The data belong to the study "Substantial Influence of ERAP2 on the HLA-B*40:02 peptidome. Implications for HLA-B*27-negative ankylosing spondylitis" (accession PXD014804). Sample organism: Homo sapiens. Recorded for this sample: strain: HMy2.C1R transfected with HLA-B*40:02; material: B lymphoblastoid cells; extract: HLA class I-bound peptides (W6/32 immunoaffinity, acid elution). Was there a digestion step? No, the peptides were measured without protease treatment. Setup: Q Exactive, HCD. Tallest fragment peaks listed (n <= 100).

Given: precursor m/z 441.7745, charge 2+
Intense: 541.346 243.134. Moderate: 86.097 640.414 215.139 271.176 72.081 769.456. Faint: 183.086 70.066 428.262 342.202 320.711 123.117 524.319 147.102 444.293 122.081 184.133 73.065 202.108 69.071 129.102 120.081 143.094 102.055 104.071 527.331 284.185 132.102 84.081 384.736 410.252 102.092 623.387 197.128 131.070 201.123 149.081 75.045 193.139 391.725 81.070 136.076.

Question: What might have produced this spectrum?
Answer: IEVPGVRL, near certain

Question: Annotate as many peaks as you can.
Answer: y1 = 132.102 | y4 = 444.293 | y5 = 541.346 | y5 2+ = 271.176 | y6 = 640.414 | y6 2+ = 320.711 | y7 = 769.456 | b2 = 243.134 | b3 = 342.202 | y5-NH3 = 524.319 | y6-NH3 = 623.387 | a2 = 215.139 | internal-VP = 197.128 | internal-PGVR = 410.252 | imm P = 70.066 | imm V = 72.081 | imm L/I = 86.097 | imm E = 102.055

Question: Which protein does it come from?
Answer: VIP36-like protein (LMAN2L, Q9H0V9), residues 238 to 245.